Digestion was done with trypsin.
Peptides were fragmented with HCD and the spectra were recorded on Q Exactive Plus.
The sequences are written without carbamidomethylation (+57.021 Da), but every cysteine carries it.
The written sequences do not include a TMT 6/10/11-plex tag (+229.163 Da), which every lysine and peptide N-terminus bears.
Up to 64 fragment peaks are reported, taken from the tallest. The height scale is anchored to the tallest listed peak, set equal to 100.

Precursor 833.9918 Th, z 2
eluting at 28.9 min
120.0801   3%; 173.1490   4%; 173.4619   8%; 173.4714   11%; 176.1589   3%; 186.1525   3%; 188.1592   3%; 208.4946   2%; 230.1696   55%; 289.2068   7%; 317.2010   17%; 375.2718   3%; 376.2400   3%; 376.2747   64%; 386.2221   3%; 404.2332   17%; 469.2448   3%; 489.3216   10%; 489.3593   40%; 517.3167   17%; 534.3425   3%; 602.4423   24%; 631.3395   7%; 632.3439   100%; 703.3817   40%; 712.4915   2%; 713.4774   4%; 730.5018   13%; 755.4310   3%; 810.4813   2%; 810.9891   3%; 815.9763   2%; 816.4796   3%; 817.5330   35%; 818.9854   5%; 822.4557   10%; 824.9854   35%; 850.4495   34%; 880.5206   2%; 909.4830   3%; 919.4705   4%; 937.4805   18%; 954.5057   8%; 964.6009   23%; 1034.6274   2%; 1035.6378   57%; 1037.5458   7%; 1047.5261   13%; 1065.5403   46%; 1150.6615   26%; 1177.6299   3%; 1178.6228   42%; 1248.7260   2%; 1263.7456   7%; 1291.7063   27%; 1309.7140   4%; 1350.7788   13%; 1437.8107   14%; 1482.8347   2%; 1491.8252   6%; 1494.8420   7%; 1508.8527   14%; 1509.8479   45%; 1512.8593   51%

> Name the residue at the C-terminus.
Lysine (K)

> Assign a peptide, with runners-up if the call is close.
* SSIDAFSQIIK 0.99

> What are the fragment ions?
376.27 [y1], 489.36 [y2], 602.44 [y3], 730.50 [y4], 817.53 [y5], 964.60 [y6], 1035.64 [y7], 1150.66 [y8], 1263.75 [y9], 1350.78 [y10], 317.20 [b1], 404.23 [b2], 517.32 [b3], 632.34 [b4], 703.38 [b5], 850.45 [b6], 937.48 [b7], 1065.54 [b8], 1178.62 [b9], 1291.71 [b10], 712.49 [y4-H2O], 713.48 [y4-NH3], 386.22 [b2-H2O], 919.47 [b7-H2O], 1047.53 [b8-H2O], 289.21 [a1], 376.24 [a2], 489.32 [a3], 822.46 [a6], 909.48 [a7], 1037.55 [a8], 824.99 [precursor-H2O 2+], 120.08 [imm F], 230.17 [whole tag]

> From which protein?
ADP/ATP translocase (CTHT_0015330, G0S1Y8, Chaetomium thermophilum), residues 260 to 270.

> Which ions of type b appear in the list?
b1, b2, b3, b4, b5, b6, b7, b8, b9 and b10.

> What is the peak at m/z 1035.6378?
Peak at m/z 1035.6378, assigned y7: the last 7 residues (AFSQIIK), charge 1+.